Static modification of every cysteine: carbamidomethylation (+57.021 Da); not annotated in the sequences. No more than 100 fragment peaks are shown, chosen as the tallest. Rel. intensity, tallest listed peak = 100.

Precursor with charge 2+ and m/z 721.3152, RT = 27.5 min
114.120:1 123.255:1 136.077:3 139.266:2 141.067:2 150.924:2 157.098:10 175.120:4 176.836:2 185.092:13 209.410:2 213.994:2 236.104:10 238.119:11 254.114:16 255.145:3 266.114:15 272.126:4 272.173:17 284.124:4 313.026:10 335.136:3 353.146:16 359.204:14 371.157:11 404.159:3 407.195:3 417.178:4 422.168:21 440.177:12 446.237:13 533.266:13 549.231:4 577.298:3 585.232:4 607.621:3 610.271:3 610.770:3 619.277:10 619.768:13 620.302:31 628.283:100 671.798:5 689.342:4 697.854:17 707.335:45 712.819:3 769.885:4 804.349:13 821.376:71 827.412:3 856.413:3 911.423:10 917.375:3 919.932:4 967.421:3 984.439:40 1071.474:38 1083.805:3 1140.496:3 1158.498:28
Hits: {"(+42.01)-GSPSSYNSSSSSPR": "high"}
Molecular formula: C57H88N18O26 | Theoretical neutral mass: 1440.6117 Da | Error: +2.9 ppm | Share of listed intensity explained: 79% | Source protein: Epsin-3 (EPN3, Q9H201) | Protein's organism: Homo sapiens | Measured neutral mass: 1440.616 Da | Residues whose order the peaks leave open: none
Peaks accounted for: y12^2+ 628.283; y8 821.376; y7 707.335; y9 984.439; y10 1071.474; y6 620.302; y11 1158.498; y2 272.173; SPS-H2O internal 254.114; b4-H2O 353.146; b3-H2O 266.114; y3 359.204; y8-NH3 804.349; y4 446.237; y5 533.266; y12-NH3^2+ 619.768; SP internal 185.092; b5-H2O 440.177; b4 371.157; SP-CO internal 157.098; y12-H2O^2+ 619.277; y13^2+ 671.798; y1 175.120; b3 284.124; SPS internal 272.126; PSSYN internal 549.231; y2-NH3 255.145; y11-H2O 1140.496; y9-NH3 967.421; Y immonium 136.077

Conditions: In terms of species, the sample is from Homo sapiens. The protease here was trypsin. The method of fragmentation was HCD.